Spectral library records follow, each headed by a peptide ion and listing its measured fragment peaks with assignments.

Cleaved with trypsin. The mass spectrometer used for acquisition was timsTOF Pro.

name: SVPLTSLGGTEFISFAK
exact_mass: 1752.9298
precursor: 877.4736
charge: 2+
peaks:
- {MZ: 268.164, RelativeIntensity: 1}
- {MZ: 312.189, RelativeIntensity: 6, ion: "PLT internal"}
- {MZ: 330.200, RelativeIntensity: 1}
- {MZ: 344.159, RelativeIntensity: 1}
- {MZ: 351.236, RelativeIntensity: 1}
- {MZ: 360.154, RelativeIntensity: 1}
- {MZ: 365.217, RelativeIntensity: 1, ion: "y3"}
- {MZ: 381.211, RelativeIntensity: 1}
- {MZ: 389.224, RelativeIntensity: 1}
- {MZ: 393.246, RelativeIntensity: 1}
- {MZ: 405.242, RelativeIntensity: 1}
- {MZ: 432.235, RelativeIntensity: 1}
- {MZ: 435.182, RelativeIntensity: 1}
- {MZ: 452.250, RelativeIntensity: 3, ion: "y4"}
- {MZ: 470.232, RelativeIntensity: 1}
- {MZ: 477.291, RelativeIntensity: 2}
- {MZ: 484.308, RelativeIntensity: 2}
- {MZ: 494.296, RelativeIntensity: 6}
- {MZ: 496.298, RelativeIntensity: 1}
- {MZ: 499.286, RelativeIntensity: 1}
- {MZ: 503.263, RelativeIntensity: 1}
- {MZ: 512.309, RelativeIntensity: 5, ion: "PLTSL internal"}
- {MZ: 517.278, RelativeIntensity: 2}
- {MZ: 531.293, RelativeIntensity: 2}
- {MZ: 536.345, RelativeIntensity: 1}
- {MZ: 539.222, RelativeIntensity: 1}
- {MZ: 543.316, RelativeIntensity: 4}
- {MZ: 549.301, RelativeIntensity: 4}
- {MZ: 551.316, RelativeIntensity: 2}
- {MZ: 558.800, RelativeIntensity: 2}
- {MZ: 564.323, RelativeIntensity: 1}
- {MZ: 567.313, RelativeIntensity: 2, ion: "b6-H2O"}
- {MZ: 569.329, RelativeIntensity: 2, ion: "PLTSLG internal"}
- {MZ: 576.327, RelativeIntensity: 1}
- {MZ: 585.316, RelativeIntensity: 1}
- {MZ: 585.817, RelativeIntensity: 1}
- {MZ: 587.826, RelativeIntensity: 1}
- {MZ: 619.785, RelativeIntensity: 2}
- {MZ: 627.311, RelativeIntensity: 1}
- {MZ: 630.294, RelativeIntensity: 2}
- {MZ: 630.339, RelativeIntensity: 1}
- {MZ: 638.833, RelativeIntensity: 2}
- {MZ: 640.342, RelativeIntensity: 2}
- {MZ: 649.342, RelativeIntensity: 2}
- {MZ: 657.870, RelativeIntensity: 1}
- {MZ: 658.355, RelativeIntensity: 3}
- {MZ: 659.374, RelativeIntensity: 5}
- {MZ: 667.852, RelativeIntensity: 1}
- {MZ: 675.339, RelativeIntensity: 2}
- {MZ: 680.355, RelativeIntensity: 3}
- {MZ: 680.402, RelativeIntensity: 1, ion: "b7-H2O"}
- {MZ: 681.398, RelativeIntensity: 1}
- {MZ: 683.326, RelativeIntensity: 2}
- {MZ: 690.409, RelativeIntensity: 1}
- {MZ: 702.360, RelativeIntensity: 1}
- {MZ: 721.888, RelativeIntensity: 1}
- {MZ: 727.905, RelativeIntensity: 1}
- {MZ: 735.807, RelativeIntensity: 1}
- {MZ: 737.420, RelativeIntensity: 4, ion: "b8-H2O"}
- {MZ: 754.316, RelativeIntensity: 1}
- {MZ: 754.402, RelativeIntensity: 1}
- {MZ: 755.432, RelativeIntensity: 1, ion: "b8"}
- {MZ: 765.367, RelativeIntensity: 1}
- {MZ: 766.413, RelativeIntensity: 3}
- {MZ: 785.077, RelativeIntensity: 2}
- {MZ: 786.790, RelativeIntensity: 2}
- {MZ: 792.394, RelativeIntensity: 1}
- {MZ: 827.150, RelativeIntensity: 1}
- {MZ: 829.443, RelativeIntensity: 3}
- {MZ: 834.463, RelativeIntensity: 2}
- {MZ: 836.081, RelativeIntensity: 2}
- {MZ: 859.956, RelativeIntensity: 1}
- {MZ: 861.445, RelativeIntensity: 1}
- {MZ: 862.445, RelativeIntensity: 1}
- {MZ: 871.957, RelativeIntensity: 2}
- {MZ: 879.490, RelativeIntensity: 2}
- {MZ: 914.481, RelativeIntensity: 2}
- {MZ: 916.467, RelativeIntensity: 1}
- {MZ: 918.608, RelativeIntensity: 1}
- {MZ: 942.478, RelativeIntensity: 6}
- {MZ: 998.499, RelativeIntensity: 2}
- {MZ: 999.512, RelativeIntensity: 10, ion: "y9"}
- {MZ: 1000.591, RelativeIntensity: 1}
- {MZ: 1017.528, RelativeIntensity: 2}
- {MZ: 1053.558, RelativeIntensity: 3}
- {MZ: 1054.568, RelativeIntensity: 8}
- {MZ: 1056.532, RelativeIntensity: 23, ion: "y10"}
- {MZ: 1168.648, RelativeIntensity: 5}
- {MZ: 1169.619, RelativeIntensity: 7, ion: "y11"}
- {MZ: 1177.578, RelativeIntensity: 1}
- {MZ: 1204.636, RelativeIntensity: 2}
- {MZ: 1256.653, RelativeIntensity: 7, ion: "y12"}
- {MZ: 1285.685, RelativeIntensity: 1}
- {MZ: 1286.693, RelativeIntensity: 1}
- {MZ: 1315.701, RelativeIntensity: 1}
- {MZ: 1357.697, RelativeIntensity: 7, ion: "y13"}
- {MZ: 1549.824, RelativeIntensity: 19, ion: "y15-H2O"}
- {MZ: 1567.833, RelativeIntensity: 100, ion: "y15"}
- {MZ: 1716.831, RelativeIntensity: 3}
- {MZ: 1753.951, RelativeIntensity: 3}
How sure: 99%